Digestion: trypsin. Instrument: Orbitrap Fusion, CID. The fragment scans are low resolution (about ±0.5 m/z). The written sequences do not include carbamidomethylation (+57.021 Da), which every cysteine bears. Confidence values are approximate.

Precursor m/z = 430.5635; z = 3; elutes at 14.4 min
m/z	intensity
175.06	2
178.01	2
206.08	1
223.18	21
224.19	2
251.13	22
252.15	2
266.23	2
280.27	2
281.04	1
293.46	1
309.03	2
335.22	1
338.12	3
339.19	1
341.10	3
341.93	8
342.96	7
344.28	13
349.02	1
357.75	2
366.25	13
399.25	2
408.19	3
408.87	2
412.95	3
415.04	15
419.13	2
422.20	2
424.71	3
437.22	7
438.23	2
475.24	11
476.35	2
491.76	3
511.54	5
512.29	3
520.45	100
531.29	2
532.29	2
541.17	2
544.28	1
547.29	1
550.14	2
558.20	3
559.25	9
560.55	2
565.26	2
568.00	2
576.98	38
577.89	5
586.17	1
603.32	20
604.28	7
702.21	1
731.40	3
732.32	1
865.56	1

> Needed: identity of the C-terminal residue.
Arginine, R.

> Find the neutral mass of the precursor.
1288.669 Da, found by subtracting 1.00728 from the m/z and multiplying the difference by 3.

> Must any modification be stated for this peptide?
No, nothing to report.

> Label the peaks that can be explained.
y1 +R	175.06
y2 +Y	338.12
y3 +H	475.24
y4 +Q	603.32
y5 +K	731.40
y5²⁺	366.25
y8²⁺ +GGH	491.76
y9²⁺ +G	520.45
y10²⁺ +I	576.98
b2 +HI	251.13
b5 +GGG	422.20
b6 +H	559.25
b7²⁺ +K	344.28
b8²⁺ +Q	408.19
b10²⁺ +HY	558.20
a2	223.18
y3 iso1	476.35
y4 iso1	604.28
y5 iso1	732.32

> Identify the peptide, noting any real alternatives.
HIGGGHKQHYR
Match confidence: almost certain, 99%

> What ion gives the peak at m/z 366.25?
The ion y5²⁺ gives the peak at m/z 366.25; it corresponds to the last 5 residues (KQHYR), charge 2+.

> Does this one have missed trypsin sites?
The peptide has 1, after K7.

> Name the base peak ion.
m/z: 520.45 | Ion: y9²⁺ | Description: the last 9 residues (GGGHKQHYR), charge 2+

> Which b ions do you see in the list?
b2, b5, b6, b7, b8 and b10.